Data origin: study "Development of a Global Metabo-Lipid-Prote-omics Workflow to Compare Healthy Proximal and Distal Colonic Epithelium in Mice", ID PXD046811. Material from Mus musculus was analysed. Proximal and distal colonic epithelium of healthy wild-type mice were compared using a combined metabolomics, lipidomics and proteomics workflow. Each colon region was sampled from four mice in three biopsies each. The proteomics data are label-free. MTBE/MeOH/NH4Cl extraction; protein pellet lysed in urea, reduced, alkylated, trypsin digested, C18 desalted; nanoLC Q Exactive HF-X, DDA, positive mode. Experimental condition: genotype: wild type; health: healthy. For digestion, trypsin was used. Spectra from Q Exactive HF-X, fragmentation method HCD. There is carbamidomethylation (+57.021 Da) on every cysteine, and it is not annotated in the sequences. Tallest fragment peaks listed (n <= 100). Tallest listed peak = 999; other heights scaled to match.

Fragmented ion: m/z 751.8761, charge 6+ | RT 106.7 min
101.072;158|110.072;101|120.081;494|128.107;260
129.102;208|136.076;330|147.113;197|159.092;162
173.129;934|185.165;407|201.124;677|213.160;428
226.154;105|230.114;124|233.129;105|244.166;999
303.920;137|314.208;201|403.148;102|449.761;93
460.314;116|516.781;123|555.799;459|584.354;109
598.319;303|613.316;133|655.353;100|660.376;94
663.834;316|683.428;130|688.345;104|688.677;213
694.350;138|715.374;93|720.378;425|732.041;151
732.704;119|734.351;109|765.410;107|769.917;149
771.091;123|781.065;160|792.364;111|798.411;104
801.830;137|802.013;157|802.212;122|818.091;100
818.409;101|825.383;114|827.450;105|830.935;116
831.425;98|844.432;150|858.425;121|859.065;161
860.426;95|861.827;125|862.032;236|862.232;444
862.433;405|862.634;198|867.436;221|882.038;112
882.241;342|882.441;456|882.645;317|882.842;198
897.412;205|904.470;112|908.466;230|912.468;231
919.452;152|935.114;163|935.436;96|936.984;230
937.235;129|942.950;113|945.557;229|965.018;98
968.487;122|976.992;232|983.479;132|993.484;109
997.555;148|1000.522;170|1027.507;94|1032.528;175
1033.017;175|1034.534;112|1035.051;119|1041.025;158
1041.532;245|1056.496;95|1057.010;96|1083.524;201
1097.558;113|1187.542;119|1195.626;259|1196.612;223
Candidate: VTGEDPYPHKFHVDISLTQ(+0.98)FIQEYSHLQPGDHLTDVTLK
Chance of being right: 0.70
Runners-up: VTGEDPYPHKFHVDISLTQFIQEYSHLQPGDHLTDVTLK as its M+1 isotope, probability 0.10; none of these, probability 0.20
Precursor neutral mass: 4505.213 Da
Ion assignments under the best match: 101.072 is imm. Q, 110.072 is imm. H, 120.081 is imm. F, 129.102 is y1-H2O, 136.076 is imm. Y, 147.113 is y1, 173.129 is a2, 201.124 is b2, 314.208 is ISL internal, 403.148 is TGED internal, 460.314 is y4, 598.319 is y11++, 694.350 is y18+++, 732.041 is y19+++, 781.065 is y20+++, 830.935 is y15++, 912.468 is y16++, 968.487 is b17++, 976.992 is y17++, 1041.025 is y18++, 1041.532 is y18++ isotope, 1083.524 is b19++, 1097.558 is y19++, 1195.626 is y11